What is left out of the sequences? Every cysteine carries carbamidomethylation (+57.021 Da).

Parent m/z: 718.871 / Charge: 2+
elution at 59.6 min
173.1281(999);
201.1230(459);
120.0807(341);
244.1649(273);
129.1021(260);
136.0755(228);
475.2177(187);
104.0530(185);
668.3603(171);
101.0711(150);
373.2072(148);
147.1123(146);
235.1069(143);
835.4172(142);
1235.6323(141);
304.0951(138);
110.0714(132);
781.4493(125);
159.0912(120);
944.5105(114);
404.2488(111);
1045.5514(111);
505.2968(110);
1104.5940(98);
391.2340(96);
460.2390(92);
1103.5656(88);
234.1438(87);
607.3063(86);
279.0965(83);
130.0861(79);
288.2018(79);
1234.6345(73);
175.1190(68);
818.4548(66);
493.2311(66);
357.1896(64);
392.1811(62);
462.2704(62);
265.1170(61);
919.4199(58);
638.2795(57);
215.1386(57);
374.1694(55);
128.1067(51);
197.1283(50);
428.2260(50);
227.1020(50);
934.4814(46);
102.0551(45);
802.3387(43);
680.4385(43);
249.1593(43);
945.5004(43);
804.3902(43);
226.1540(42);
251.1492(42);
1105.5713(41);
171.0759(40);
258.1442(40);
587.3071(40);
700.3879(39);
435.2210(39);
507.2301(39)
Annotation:
* 129.10 = y1-H2O
* 130.09 = y1-NH3
* 136.08 = immonium Y
* 147.11 = y1
* 234.14 = y2
* 258.14 = int GLS
* 279.10 = b2
* 374.17 = b3-H2O
* 392.18 = b3
* 404.25 = y4
* 435.22 = int IYTG
* 475.22 = b4-H2O
* 493.23 = b4
* 505.30 = y5
* 638.28 = b5-H2O
* 668.36 = y6
* 781.45 = y7
* 944.51 = y8
* 1045.55 = y9
Candidate sequences:
#1 [+27.9949]-YSLTYIYTGLSK | fair, 80%
#2 YS[+27.9949]LTYIYTGLSK | speculative, 10%
Same sequence; the site is what is uncertain.
Organism: Homo sapiens
Neutral mass: 1435.727 Da

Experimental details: The biological material was derived from Homo sapiens. Peptides were produced with trypsin as the protease. How were the spectra acquired? On Q Exactive, using HCD.